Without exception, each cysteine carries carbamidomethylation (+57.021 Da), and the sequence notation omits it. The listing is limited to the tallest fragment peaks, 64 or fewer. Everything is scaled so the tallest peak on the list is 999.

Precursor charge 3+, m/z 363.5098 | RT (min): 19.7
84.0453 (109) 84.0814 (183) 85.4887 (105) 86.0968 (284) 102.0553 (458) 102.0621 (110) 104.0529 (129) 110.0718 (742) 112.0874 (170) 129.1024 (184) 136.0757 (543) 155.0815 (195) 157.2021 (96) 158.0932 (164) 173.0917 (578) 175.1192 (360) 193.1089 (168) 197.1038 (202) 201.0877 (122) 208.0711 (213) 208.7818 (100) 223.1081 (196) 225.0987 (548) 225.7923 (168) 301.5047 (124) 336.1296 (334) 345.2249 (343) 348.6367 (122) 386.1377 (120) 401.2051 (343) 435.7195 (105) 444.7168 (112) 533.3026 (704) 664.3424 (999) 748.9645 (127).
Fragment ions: 84.0453 is immonium E-H2O; 86.0968 is immonium L/I; 102.0553 is immonium E; 104.0529 is immonium M; 110.0718 is immonium H; 112.0874 is immonium R-NH3; 158.0932 is y_1-NH3+; 173.0917 is a_2+; 175.1192 is y_1+; 197.1038 is int SH-CO; 201.0877 is b_2+; 225.0987 is int SH; 345.2249 is y_3+; 401.2051 is y_7++; 435.7195 is y_8-H2O++; 444.7168 is y_8++; 533.3026 is y_5+; 664.3424 is y_6+
Plausible peptides: {"AESHMSTGLR": 0.99}
Modifications: none
Formula: C43H73N15O16S
Theoretical neutral mass: 1087.5080 Da
Protein match: Sigma-70 family RNA polymerase sigma factor (OGH68_24415, A0ABY6IL79)
Neutral mass: 1087.508 Da

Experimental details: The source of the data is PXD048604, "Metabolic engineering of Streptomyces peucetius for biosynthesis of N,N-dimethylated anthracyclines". The sample derives from Streptomyces peucetius subsp. caesius. The proteins had been digested by trypsin. The instrument in this experiment was Q Exactive HF; ions were fragmented by HCD.